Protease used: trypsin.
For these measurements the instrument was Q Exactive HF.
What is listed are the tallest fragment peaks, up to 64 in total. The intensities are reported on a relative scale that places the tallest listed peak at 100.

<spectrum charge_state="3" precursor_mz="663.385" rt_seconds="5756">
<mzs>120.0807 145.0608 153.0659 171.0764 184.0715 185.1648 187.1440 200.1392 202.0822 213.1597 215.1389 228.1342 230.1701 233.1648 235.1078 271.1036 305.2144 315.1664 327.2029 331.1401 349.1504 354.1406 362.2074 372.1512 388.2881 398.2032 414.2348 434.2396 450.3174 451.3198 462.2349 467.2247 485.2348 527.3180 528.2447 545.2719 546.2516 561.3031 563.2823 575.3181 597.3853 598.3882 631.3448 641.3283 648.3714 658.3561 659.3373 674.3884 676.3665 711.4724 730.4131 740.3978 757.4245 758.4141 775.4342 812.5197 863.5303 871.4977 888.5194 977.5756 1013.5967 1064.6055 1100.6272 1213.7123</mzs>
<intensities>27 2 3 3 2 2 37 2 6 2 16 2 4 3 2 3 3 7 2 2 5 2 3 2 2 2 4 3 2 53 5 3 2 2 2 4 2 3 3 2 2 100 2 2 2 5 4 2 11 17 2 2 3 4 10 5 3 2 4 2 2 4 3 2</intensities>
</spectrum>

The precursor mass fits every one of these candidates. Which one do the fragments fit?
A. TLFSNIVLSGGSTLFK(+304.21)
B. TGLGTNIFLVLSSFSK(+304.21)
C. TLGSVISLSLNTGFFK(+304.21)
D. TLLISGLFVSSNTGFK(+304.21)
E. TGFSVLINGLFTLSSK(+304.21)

A
b and y ions with a match: 13 for A, 1 for B, 3 for C, 3 for D and 1 for E.

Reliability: 0.99
Explained peaks: 120.0807 Imm-F, 145.0608 internal-SG, 184.0715 internal-SN-H2O, 185.1648 internal-IV-CO, 187.1440 a2, 200.1392 internal-NI-CO, 202.0822 internal-SN, 213.1597 internal-IV, 215.1389 b2, 228.1342 internal-NI, 235.1078 internal-FS, 305.2144 intact tag, 315.1664 internal-SNI, 327.2029 internal-NIV, 331.1401 internal-FSN-H2O, 349.1504 internal-FSN, 362.2074 b3, 414.2348 internal-SNIV, 451.3198 y1, 462.2349 internal-LFSN, 545.2719 b5-H2O, 546.2516 b5-NH3, 563.2823 b5, 598.3882 y2, 648.3714 a6, 658.3561 b6-H2O, 659.3373 b6-NH3, 676.3665 b6, 711.4724 y3, 757.4245 b7-H2O, 758.4141 b7-NH3, 775.4342 b7, 812.5197 y4, 871.4977 b8-NH3, 888.5194 b8, 1013.5967 y7, 1100.6272 y8, 1213.7123 y9